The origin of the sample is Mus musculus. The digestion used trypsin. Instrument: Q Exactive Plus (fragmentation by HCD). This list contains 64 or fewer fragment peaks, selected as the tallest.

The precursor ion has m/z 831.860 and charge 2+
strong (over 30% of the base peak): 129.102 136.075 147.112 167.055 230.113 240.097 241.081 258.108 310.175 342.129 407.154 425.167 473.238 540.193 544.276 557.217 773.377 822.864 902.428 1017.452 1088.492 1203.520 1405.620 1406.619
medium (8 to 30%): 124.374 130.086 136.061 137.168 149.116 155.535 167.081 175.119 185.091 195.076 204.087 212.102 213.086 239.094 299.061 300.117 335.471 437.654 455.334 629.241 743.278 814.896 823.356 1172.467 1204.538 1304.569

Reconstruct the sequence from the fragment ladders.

The neutral mass is 1661.705 Da for the 2+ precursor at m/z 831.860.

From a start of water plus a proton (19.018), the y ions read from the C-terminal end:
y1 147.112: +128.094 = K
y2 310.175: +163.063 = Y
y3 473.238: +163.063 = Y
y4 544.276: +71.038 = A
y6 773.377: +229.101 = a gap (could be Q + T, in either order)
y7 902.428: +129.051 = E
y8 1017.452: +115.024 = D
y9 1088.492: +71.040 = A
y10 1203.520: +115.028 = D
y11 1304.569: +101.049 = T
y12 1405.620: +101.051 = T
Last y ion to whole peptide (MH+): 257.09 = a gap (could be C(+57.02) + P, or E + Q, in either order)

Result: <257.09>TTDADE<229.101>AYYK, incomplete where a mass is shown.

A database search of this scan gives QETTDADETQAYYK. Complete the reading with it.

QE accounts for the 257.09 gap (calc. 257.101).
TQ accounts for the 229.101 gap (calc. 229.106).
The peptide's calculated mass is 1661.706 Da.

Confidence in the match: 0.99
Assigned peaks: y9 1088.492; y8 1017.452; y2 310.175; imm Y 136.075; b2 258.108; parent-H2O^2+ 822.864; y1 147.112; a2 230.113; y6 773.377; y10 1203.520; y4 544.276; y7 902.428; y3 473.238; y1-H2O 129.102; b2-H2O 240.097; y12 1405.620; b3-NH3 342.129; b2-NH3 241.081; b5-H2O 557.217; y1-NH3 130.086; parent-NH3^2+ 823.356; y11 1304.569; b11-H2O 1172.467; b7-H2O 743.278; b6-NH3 629.241